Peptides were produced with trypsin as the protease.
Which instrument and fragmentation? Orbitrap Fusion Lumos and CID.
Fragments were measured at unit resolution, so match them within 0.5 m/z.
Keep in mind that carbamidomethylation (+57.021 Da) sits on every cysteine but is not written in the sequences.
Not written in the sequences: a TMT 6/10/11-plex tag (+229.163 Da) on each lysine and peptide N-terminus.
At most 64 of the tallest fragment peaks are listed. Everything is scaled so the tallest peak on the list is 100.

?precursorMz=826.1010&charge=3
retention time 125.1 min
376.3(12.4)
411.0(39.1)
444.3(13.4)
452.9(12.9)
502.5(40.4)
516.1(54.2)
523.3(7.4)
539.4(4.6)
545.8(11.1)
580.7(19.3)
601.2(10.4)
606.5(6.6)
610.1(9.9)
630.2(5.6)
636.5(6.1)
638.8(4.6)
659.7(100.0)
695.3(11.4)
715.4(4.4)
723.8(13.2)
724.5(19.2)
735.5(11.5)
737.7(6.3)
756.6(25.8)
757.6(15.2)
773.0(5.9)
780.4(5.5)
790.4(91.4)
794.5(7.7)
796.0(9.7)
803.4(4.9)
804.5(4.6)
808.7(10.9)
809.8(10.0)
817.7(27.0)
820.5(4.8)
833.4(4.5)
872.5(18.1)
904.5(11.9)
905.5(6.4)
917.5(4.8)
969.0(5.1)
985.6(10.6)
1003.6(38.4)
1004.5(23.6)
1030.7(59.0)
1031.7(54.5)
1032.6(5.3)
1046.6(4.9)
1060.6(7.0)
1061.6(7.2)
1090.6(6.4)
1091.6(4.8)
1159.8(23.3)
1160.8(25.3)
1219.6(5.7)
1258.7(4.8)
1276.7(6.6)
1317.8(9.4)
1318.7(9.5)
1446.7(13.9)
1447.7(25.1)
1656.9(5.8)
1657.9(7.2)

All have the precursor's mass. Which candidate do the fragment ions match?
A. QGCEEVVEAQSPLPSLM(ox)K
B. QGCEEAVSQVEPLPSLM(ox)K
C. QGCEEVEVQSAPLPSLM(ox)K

B (QGCEEAVSQVEPLPSLM(ox)K). Compare the matched b and y ions: 14 for A, 21 for B and 15 for C.

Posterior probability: 99%
Labelled peaks:
659.7: b10 2+
1030.7: y7
516.1: y7 2+
502.5: b7 2+
411.0: y5 2+
1003.6: b7
1004.5: b7 M+1
1159.8: y8
580.7: y8 2+
1446.7: b11
723.8: b11 2+
452.9: b6 2+
376.3: y1
904.5: b6
545.8: b8 2+
985.6: b7-H2O
610.1: b9 2+
1318.7: b10 M+1
1317.8: b10
523.3: y2
1657.9: b13 M+1
1090.6: b8
905.5: b6 M+1
737.7: y11 2+
636.5: y3
1656.9: b13
630.2: y9 2+
803.4: y5-NH3
1091.6: b8 M+1
1258.7: y9
833.4: b5